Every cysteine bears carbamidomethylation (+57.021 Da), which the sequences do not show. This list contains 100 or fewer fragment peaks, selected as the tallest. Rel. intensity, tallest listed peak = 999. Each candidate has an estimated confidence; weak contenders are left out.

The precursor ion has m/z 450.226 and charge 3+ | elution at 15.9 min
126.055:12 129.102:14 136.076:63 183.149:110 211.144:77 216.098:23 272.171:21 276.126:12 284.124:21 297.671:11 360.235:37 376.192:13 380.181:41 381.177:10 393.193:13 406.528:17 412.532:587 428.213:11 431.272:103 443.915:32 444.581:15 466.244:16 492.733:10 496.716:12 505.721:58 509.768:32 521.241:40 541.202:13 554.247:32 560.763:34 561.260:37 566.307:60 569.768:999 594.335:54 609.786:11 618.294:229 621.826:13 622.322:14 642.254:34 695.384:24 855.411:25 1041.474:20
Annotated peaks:
360.24  y3
431.27  y4
594.34  y5
297.67  y5^2
695.38  y6
855.41  y7
428.21  y7^2
492.73  y8^2
1041.47  y9
521.24  y9^2
569.77  y10^2
380.18  y10^3
618.29  y11^2
412.53  y11^3
211.14  b2
129.10  y1-18
560.76  y10-18^2
561.26  y10-17^2
609.79  y11-17^2
183.15  a2
284.12  internal PGE
381.18  internal PPGE
642.25  internal PPGECT
136.08  imm Y
Sequences that fit:
* IPPGECTYAGRK (confidence 99%)
PTMs: only the fixed ones
Calculated monoisotopic mass: 1347.6605 Da
Intensity explained: 87%
Neutral mass: 1347.656 Da

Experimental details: Sample details: run type: standard. For these spectra the fragmentation method was HCD. Sample: chemically synthesised peptides.